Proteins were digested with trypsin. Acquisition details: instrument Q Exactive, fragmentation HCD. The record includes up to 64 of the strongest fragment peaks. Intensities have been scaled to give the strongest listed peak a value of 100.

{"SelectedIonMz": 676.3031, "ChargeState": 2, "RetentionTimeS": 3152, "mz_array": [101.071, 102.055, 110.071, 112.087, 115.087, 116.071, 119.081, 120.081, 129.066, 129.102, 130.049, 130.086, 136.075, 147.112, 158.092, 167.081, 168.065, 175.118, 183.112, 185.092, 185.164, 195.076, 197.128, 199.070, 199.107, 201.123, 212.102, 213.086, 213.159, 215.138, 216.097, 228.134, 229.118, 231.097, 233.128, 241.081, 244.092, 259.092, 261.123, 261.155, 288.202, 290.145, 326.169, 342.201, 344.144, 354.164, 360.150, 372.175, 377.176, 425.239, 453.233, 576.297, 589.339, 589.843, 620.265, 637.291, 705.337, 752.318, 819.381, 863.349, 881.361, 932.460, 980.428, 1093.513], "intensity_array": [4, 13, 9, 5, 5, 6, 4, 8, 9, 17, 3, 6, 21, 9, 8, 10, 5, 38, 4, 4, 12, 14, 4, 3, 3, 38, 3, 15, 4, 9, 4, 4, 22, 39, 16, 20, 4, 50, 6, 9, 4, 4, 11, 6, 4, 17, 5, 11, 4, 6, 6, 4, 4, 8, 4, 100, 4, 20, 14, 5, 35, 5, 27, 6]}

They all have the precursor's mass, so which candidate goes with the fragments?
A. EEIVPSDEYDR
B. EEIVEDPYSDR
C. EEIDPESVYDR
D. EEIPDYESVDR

The peptide is EEIVEDPYSDR (B).

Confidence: 99%
Labelled peaks: a1 102.06 | Imm-R-17 112.09 | Imm-Y 136.08 | y1-17 158.09 | y1 175.12 | int DP-28 185.09 | int IV-28 185.16 | int VE-28 201.12 | int DP 213.09 | int IV 213.16 | int VE 229.12 | a2 231.10 | int PY-28 233.13 | b2-18 241.08 | b2 259.09 | int PY 261.12 | y2 290.15 | int EIV 342.20 | int VED 344.14 | b3-18 354.16 | y3-17 360.15 | b3 372.18 | y3 377.18 | b4-18 453.23 | y5-17 620.27 | y5 637.29 | y6 752.32 | y7-18 863.35 | y7 881.36 | y8 980.43 | y9 1093.51